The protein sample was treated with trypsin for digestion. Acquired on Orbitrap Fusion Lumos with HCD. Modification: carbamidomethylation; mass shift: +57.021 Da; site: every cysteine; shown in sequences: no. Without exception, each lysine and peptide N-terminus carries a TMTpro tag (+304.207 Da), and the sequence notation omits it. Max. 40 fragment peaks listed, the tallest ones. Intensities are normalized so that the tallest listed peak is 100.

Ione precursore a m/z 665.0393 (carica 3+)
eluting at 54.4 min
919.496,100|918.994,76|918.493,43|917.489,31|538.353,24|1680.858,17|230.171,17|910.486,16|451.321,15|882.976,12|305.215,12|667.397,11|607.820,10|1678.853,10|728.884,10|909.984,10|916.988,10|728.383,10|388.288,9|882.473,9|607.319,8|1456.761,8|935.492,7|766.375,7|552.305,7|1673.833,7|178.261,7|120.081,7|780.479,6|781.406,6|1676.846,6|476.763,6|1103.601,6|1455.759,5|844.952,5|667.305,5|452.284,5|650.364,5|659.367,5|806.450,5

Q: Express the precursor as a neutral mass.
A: Evaluating 3 × (m/z − 1.00728) gives 1992.096 Da.

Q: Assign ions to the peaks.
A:
451.321,y1 +K
538.353,y2 +S
667.397,y3 +E
780.479,y4 +L
452.284,b1 +F
476.763,b5^2
607.319,b7^2 +FN
1455.759,b9 +LE
728.383,b9^2
650.364,y3-NH3
806.450,b4-NH3
935.492,b5-NH3
659.367,parent-NH3^3
120.081,immonium F
305.215,tag ion
607.820,b7^2 M+1
728.884,b9^2 M+1
1456.761,b9 M+1

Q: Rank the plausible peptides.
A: FTRNEFNLESK [0.99]

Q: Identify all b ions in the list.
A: b1, b5, b7 and b9.

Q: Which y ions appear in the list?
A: y1, y2, y3 and y4.